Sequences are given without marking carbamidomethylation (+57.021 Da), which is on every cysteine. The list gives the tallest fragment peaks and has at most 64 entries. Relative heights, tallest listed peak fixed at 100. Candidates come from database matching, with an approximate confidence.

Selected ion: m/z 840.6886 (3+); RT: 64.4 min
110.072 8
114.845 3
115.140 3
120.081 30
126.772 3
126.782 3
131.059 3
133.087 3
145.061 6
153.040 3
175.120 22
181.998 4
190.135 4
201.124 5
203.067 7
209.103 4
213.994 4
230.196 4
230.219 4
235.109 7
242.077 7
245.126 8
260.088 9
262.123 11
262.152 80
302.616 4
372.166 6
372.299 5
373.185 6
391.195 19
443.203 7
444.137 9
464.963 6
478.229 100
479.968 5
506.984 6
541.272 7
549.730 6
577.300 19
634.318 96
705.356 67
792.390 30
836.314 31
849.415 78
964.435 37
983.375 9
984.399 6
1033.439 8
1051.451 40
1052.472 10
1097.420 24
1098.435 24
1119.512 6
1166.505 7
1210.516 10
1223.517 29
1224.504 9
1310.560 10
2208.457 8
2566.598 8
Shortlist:
1. FSHAM(ox)MDFNLSGDSDGSAGVSESR, uncertain
2. FSHAMM(ox)DFNLSGDSDGSAGVSESR, uncertain
Protein match: Transcription factor SOX-5 (SOX5, P35711)
Peaks accounted for (first sequence):
  478.229 y4
  634.318 y6
  262.152 y2
  849.415 y9
  705.356 y7
  1051.451 y11
  964.435 y10
  836.314 b7
  120.081 immonium F
  792.390 y8
  1223.517 y13
  1097.420 b9
  175.120 y1
  577.300 y5
  391.195 y3
  1210.516 b10
  1310.560 y14
  983.375 b8
  260.088 internal SGD
  110.072 immonium H
  245.126 y2-NH3
  1033.439 y11-H2O
  242.077 internal SGD-H2O
  443.203 b4
  203.067 internal DS
  1166.505 y12
  235.109 b2
  372.166 b3
  373.185 y3-H2O
  145.061 internal SG
  201.124 internal LS
  209.103 internal HA

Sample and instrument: The sample was sourced from Homo sapiens. The protease here was trypsin. The fragments were produced by HCD.